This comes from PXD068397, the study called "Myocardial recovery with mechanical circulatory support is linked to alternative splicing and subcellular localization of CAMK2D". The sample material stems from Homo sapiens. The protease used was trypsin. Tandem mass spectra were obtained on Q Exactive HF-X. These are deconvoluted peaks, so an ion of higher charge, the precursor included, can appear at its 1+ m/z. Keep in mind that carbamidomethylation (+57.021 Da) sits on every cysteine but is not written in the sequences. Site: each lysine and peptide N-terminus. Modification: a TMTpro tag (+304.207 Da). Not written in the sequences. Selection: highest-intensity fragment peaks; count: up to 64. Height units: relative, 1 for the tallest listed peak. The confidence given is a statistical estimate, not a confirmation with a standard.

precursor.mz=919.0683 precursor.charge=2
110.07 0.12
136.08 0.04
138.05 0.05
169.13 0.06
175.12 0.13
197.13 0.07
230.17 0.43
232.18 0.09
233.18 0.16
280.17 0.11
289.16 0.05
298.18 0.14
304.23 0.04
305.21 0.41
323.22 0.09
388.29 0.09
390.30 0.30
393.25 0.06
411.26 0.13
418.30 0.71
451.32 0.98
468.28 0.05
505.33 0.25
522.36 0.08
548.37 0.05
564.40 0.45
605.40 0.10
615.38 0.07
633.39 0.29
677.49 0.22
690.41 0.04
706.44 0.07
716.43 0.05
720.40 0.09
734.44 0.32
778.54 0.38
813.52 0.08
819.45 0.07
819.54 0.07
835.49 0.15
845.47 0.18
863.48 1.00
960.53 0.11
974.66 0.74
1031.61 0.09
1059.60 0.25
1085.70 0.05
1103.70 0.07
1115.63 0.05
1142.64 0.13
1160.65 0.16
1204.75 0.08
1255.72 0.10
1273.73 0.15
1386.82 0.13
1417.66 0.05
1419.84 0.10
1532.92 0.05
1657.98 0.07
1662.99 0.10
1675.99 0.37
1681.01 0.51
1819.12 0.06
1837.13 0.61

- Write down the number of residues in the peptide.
  Length: 11 residues.

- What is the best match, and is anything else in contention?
  LSQTEPVTLIK
ID confidence: high

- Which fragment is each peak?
  451.32 (y1 +K), 564.40 (y2 +I), 677.49 (y3 +L), 778.54 (y4 +T), 974.66 (y6 +PV), 1103.70 (y7 +E), 1204.75 (y8 +T), 1419.84 (y10 +SQ), 418.30 (b1 +L), 505.33 (b2 +S), 633.39 (b3 +Q), 734.44 (b4 +T), 863.48 (b5 +E), 960.53 (b6 +P), 1059.60 (b7 +V), 1160.65 (b8 +T), 1273.73 (b9 +L), 1386.82 (b10 +I), 1085.70 (y7-H2O), 615.38 (b3-H2O), 716.43 (b4-H2O), 845.47 (b5-H2O), 1142.64 (b8-H2O), 1255.72 (b9-H2O), 390.30 (a1), 605.40 (a3), 706.44 (a4), 835.49 (a5), 1031.61 (a7), 1837.13 (p), 169.13 (PV-CO internal), 197.13 (PV internal), 280.17 (PVT-H2O internal), 298.18 (PVT internal), 411.26 (PVTL internal), 305.21 (intact tag)

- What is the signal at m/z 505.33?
  The peak at m/z 505.33 comes from b2, that is, the first 2 residues (LS), charge 1+.

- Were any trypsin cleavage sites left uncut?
  Zero.

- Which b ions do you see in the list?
  b1, b2, b3, b4, b5, b6, b7, b8, b9 and b10.